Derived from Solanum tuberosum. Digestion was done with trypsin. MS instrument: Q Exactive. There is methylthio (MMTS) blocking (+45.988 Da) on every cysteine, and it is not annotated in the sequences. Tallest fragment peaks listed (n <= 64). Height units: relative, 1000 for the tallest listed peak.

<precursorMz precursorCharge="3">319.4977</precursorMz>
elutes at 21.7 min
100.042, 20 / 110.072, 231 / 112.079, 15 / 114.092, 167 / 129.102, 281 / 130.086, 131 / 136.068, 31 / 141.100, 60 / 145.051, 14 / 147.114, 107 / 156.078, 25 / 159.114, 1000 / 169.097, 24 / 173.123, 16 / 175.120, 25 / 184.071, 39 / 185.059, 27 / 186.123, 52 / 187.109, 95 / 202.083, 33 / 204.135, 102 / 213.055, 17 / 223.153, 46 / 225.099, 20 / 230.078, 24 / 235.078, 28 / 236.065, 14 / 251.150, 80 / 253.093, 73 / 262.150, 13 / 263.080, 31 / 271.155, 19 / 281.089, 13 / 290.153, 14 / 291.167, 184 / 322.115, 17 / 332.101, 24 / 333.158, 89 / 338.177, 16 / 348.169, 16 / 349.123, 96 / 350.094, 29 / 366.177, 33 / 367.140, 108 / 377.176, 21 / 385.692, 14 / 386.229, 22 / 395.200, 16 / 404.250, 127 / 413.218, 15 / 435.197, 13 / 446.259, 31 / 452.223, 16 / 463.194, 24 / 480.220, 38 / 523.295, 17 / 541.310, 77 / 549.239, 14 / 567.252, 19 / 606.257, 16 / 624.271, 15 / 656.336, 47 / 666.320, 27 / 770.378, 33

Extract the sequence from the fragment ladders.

Precursor m/z 319.4977 at 3+ works out to 955.471 Da neutral mass.

The y series is read from the C-terminus and starts from water plus a proton (19.018):
y1 147.114: +128.096 = K
y2 204.135: +57.021 = G
y3 291.167: +87.032 = S
y4 404.250: +113.083 = L/I
y5 541.310: +137.060 = H
y6 656.336: +115.026 = D
y7 770.378: +114.042 = N
Last y -> MH+ (whole peptide): 186.10 = a gap that could be S + V

The b-ion series, read from the N-terminus, with a start of 1.007 (one proton):
b2 187.109: +186.102 = a gap that could be S + V
b? 666.320: +479.211 = unidentified residues
Remainder from the last b ion to MH+ minus water: 272.15 = unidentified residues

So far the sequence reads {186.102}NDHLSGK, with masses in place of the unread parts. Each L may be isoleucine.

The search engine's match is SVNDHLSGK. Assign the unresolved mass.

- SV: calculated 186.100, observed 186.102
Calculated mass 955.472 Da; observed 955.471 Da.

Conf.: 0.99
Matched peaks: 159.11 -> a2; 129.10 -> y1-H2O; 110.07 -> immonium H; 291.17 -> y3; 130.09 -> y1-NH3; 404.25 -> y4; 147.11 -> y1; 204.14 -> y2; 187.11 -> b2; 251.15 -> internal HL; 541.31 -> y5; 253.09 -> internal DH; 186.12 -> y2-H2O; 656.34 -> y6; 223.15 -> internal HL-CO; 480.22 -> internal NDHL; 770.38 -> y7; 366.18 -> internal DHL; 202.08 -> internal ND-CO; 666.32 -> b6; 230.08 -> internal ND; 169.10 -> b2-H2O; 377.18 -> b7 2+; 225.10 -> internal DH-CO; 271.16 -> y5 2+; 523.30 -> y5-H2O; 385.69 -> y7 2+; 262.15 -> y5-H2O 2+